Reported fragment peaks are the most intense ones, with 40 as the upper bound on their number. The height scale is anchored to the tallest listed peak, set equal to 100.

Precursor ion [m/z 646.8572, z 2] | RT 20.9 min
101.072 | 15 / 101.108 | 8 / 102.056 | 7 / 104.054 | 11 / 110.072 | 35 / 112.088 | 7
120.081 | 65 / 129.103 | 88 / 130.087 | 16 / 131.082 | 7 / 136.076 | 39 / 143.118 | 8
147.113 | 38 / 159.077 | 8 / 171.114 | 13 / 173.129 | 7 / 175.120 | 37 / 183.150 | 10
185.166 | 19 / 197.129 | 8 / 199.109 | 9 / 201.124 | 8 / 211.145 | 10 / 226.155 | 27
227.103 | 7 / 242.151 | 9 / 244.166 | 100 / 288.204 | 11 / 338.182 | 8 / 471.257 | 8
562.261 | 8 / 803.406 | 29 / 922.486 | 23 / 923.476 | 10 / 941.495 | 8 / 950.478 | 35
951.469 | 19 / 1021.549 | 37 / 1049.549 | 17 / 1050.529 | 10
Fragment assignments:
imm(Q)	101.072
imm(K)	101.108
imm(E)	102.056
imm(R-NH3)	112.088
imm(F)	120.081
y1-H2O	129.103
y1-NH3	130.087
y1	147.113
y2-H2O	226.155
y2	244.166
b5^2+	338.182
b4	562.261
b6	803.406
a7	922.486
b7	950.478
a8	1021.549
b8	1049.549
Proposed sequence: FREELQFVPK, near certain
Calculated mass: 1291.6925 Da; Error: +5.7 ppm; Intensity explained: 63%; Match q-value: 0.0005; Protein's organism: Nitrospira moscoviensis

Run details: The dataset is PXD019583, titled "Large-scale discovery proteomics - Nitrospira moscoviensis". The sample originates from Nitrospira moscoviensis. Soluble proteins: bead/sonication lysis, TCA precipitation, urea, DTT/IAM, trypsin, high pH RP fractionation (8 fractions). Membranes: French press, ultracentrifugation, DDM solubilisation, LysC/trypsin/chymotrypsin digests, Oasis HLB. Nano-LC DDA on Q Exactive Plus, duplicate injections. Conditions of this sample: strain: M-1; genome: NZ_CP011801.1; material: cells; medium: NOB mineral salts medium with nitrite; setting: membrane bioreactor, steady state; extract: membrane protein fraction (DDM solubilised). Enzymatic digestion was performed using trypsin.